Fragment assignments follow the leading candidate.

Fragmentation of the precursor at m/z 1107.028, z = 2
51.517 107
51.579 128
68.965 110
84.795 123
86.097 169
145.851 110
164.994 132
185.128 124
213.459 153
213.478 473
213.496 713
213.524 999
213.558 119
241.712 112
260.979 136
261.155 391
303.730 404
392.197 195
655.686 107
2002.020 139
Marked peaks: {"261.155": "y3 +GGK", "392.197": "y4 +M", "185.128": "b2 +LA", "86.097": "imm(L/I)"}
Shortlist: {"LANSGETLSTPQHQEEVMGGK": "tentative, 60%"}
Measured neutral mass: 2212.041 Da

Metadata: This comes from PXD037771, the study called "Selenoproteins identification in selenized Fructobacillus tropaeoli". The specimen is from Fructobacillus tropaeoli. The study examines how the lactic acid bacterium Fructobacillus tropaeoli CRL 2034 makes selenoproteins. Cells were grown with 0 or 5 ppm selenium, and their cell-free extracts were separated by size-exclusion chromatography with selenium detection by ICP-MS. The main selenium peak was then digested and analysed by shotgun proteomics. Recorded for this sample: strain: CRL 2034; material: cell-free extract; medium: MRSf; time: 24 h growth; extract: size-exclusion chromatography selenium peak fraction, trypsin digest. enzyme=trypsin. Acquired on Q Exactive HF with HCD.